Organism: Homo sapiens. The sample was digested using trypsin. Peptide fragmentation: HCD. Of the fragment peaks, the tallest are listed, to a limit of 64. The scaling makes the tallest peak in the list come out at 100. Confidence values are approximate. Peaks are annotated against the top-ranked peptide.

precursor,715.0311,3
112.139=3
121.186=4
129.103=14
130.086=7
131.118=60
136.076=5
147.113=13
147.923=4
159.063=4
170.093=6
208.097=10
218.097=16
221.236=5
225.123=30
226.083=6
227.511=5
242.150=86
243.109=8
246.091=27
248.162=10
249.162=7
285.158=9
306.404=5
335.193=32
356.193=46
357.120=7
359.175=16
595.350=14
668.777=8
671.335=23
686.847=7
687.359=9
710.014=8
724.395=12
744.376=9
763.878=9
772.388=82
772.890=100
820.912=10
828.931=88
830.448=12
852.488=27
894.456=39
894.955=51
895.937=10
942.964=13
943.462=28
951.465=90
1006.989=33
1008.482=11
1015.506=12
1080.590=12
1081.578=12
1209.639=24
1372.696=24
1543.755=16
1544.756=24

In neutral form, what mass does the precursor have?
In daltons, 2142.071, from (m/z − 1.00728) × 3.

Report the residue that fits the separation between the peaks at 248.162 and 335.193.
The gap is 87.031, which matches serine (S), residue mass 87.032.

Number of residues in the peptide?
Peptide length = 18 residues.

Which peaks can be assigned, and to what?
y1 = 147.113 | y2 = 248.162 | y3 = 335.193 | y5 = 595.350 | y6 = 724.395 | y7 = 852.488 | y9 = 1080.590 | y10 = 1209.639 | y11 = 1372.696 | y11++ = 686.847 | y13 = 1543.755 | y13++ = 772.388 | y14++ = 828.931 | y15++ = 894.456 | y16++ = 951.465 | y17++ = 1015.506 | b2 = 242.150 | b3 = 356.193 | y1-H2O = 129.103 | y1-NH3 = 130.086 | y13-NH3++ = 763.878 | y16-NH3++ = 942.964 | y17-NH3++ = 1006.989 | b2-NH3 = 225.123 | b15-H2O++ = 895.937 | internal NM-CO = 218.097 | internal QN = 243.109 | internal NM = 246.091 | internal LGN = 285.158 | internal NML = 359.175 | imm(Y) = 136.076 | y13++ isotope = 772.890 | y15++ isotope = 894.955 | y16-NH3++ isotope = 943.462 | y13 isotope = 1544.756

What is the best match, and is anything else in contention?
1) IQNMLGNYEEVKEFLSTK, secure

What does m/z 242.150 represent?
Ion b2 is the peak at m/z 242.150: the first 2 residues (IQ), charge 1+.